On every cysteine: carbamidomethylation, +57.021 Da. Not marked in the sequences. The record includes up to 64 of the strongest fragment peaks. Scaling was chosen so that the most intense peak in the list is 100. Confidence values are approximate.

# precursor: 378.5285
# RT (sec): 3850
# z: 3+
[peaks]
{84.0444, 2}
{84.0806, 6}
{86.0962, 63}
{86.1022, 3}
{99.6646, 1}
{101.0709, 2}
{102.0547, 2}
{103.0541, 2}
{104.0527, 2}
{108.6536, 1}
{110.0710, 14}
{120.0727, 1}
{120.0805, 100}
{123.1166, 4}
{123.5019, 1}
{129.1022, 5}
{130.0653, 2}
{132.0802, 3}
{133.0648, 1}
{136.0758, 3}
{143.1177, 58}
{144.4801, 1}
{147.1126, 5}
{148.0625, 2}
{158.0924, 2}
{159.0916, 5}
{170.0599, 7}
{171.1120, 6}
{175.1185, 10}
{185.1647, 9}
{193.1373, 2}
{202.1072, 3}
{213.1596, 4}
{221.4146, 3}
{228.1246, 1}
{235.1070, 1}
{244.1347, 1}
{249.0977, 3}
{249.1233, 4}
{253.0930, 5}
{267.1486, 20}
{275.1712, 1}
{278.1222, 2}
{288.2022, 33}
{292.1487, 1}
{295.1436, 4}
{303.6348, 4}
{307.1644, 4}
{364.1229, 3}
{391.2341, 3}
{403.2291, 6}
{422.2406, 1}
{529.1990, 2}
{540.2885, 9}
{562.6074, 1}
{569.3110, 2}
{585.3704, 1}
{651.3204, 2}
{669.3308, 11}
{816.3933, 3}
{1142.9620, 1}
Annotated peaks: {"120.0805": "F immonium", "86.0962": "L/I immonium", "143.1177": "a2", "288.2022": "y2", "267.1486": "internal-FF-CO", "110.0710": "H immonium", "669.3308": "y5", "175.1185": "y1", "540.2885": "y4", "171.1120": "b2", "403.2291": "y3", "253.0930": "internal-HD", "295.1436": "internal-FF", "816.3933": "y6", "84.0444": "E-H2O immonium", "102.0547": "E immonium", "158.0924": "y1-NH3", "651.3204": "y5-H2O", "529.1990": "internal-FEHD"}
Possible sequences:
#1 GLFFEHDLR: near certain
Precursor mass error: -2.5 ppm | Explained intensity: 75% | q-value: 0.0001 | Stretches of unproven order: G1-L2

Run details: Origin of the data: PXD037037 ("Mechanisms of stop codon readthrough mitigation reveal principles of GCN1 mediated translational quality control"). The study covers Caenorhabditis elegans and Homo sapiens. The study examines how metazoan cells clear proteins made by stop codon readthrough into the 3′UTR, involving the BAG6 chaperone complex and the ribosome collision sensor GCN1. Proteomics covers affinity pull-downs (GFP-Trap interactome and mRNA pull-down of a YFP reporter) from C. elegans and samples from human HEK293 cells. Protein cleavage by trypsin. Fragmentation was carried out by HCD, with Q Exactive HF as the instrument.